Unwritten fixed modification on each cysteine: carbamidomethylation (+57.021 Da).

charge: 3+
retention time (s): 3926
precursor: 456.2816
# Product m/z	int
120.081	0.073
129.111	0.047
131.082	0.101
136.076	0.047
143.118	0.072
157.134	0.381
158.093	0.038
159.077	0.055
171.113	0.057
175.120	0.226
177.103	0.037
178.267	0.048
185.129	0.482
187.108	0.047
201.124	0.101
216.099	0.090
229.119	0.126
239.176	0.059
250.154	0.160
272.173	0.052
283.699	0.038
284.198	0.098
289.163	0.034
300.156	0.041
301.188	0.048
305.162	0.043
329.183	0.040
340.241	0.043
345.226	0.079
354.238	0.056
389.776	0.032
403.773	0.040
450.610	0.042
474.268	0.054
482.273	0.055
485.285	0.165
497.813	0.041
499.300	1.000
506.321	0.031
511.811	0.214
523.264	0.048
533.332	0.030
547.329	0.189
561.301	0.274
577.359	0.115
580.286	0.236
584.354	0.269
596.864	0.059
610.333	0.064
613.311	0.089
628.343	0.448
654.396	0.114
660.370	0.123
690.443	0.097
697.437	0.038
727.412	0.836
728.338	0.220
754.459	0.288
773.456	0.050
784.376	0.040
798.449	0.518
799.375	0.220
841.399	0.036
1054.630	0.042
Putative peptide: RRPLALVSEAVR
Conf.: firm
Competing matches: n/a
Calculated monoisotopic mass: 1365.8205 Da; Error: +1.8 ppm; Share of listed intensity explained: 19%; Cleavages seen: 8 of 11; Taxon: Rhizobium etli; Neutral mass: 1365.823 Da
Assignments: 175.120 -> y1 | 345.226 -> y3 | 474.268 -> y4 | 561.301 -> y5 | 660.370 -> y6 | 773.456 -> y7 | 1054.630 -> y10 | 354.238 -> b6++ | 403.773 -> b7++ | 511.811 -> b9++ | 547.329 -> b10++ | 596.864 -> b11++ | 158.093 -> y1-NH3 | 506.321 -> b4-NH3 | 577.359 -> b5-NH3 | 690.443 -> b6-NH3 | 450.610 -> p-NH3+++
Looks chimeric with: IAVEPLNR [z=2] - 185.129 -> b2 | 284.198 -> b3 | 289.163 -> y2 | 499.300 -> y4 | 628.343 -> y5 | 727.412 -> y6 | 798.449 -> y7

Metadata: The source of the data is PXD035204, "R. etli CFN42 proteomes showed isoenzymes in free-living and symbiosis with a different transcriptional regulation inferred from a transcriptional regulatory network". The analysed material came from Rhizobium etli CFN 42. Recorded for this sample: strain: CFN42; material: free-living cells; setting: free-living culture; time: 6 h growth; medium: minimal medium with ammonium chloride and succinate. The proteins underwent trypsin digestion. The instrument in this experiment was LTQ; ions were fragmented by HCD.